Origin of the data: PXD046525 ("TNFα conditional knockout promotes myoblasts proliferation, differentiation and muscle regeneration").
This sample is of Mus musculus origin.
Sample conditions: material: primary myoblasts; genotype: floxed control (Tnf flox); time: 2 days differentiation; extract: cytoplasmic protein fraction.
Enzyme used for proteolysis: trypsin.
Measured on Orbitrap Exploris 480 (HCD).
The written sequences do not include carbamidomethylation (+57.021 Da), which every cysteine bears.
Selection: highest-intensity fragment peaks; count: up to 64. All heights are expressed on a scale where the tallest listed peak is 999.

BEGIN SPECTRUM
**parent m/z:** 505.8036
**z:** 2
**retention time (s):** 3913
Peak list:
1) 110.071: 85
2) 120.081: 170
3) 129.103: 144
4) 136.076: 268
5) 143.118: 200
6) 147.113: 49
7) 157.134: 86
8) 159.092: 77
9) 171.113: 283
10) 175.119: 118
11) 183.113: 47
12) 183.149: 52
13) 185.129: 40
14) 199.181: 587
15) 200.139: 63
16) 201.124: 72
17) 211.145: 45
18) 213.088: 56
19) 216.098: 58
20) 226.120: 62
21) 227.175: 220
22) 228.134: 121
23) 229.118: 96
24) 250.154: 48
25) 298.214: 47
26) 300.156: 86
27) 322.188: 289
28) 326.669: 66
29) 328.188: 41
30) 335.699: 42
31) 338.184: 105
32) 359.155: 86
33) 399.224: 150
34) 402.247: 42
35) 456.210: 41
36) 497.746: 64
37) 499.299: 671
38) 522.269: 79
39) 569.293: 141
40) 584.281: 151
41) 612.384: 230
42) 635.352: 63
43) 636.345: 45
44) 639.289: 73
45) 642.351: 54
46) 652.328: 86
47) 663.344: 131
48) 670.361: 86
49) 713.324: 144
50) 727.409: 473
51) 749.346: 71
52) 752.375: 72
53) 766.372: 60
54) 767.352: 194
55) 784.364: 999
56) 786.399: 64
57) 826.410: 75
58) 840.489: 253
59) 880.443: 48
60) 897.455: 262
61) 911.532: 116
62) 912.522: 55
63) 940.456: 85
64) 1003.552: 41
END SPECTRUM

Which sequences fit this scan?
{"VAIDLPGLGR": 0.99}

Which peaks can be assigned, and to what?
y1 at 175.119, y4 at 402.247, y5 at 499.299, y5 2+ at 250.154, y6 at 612.384, y7 at 727.409, y8 at 840.489, y9 at 911.532, b2 at 171.113, b4 at 399.224, a2 at 143.118, int(GLG) at 228.134, int(AID) at 300.156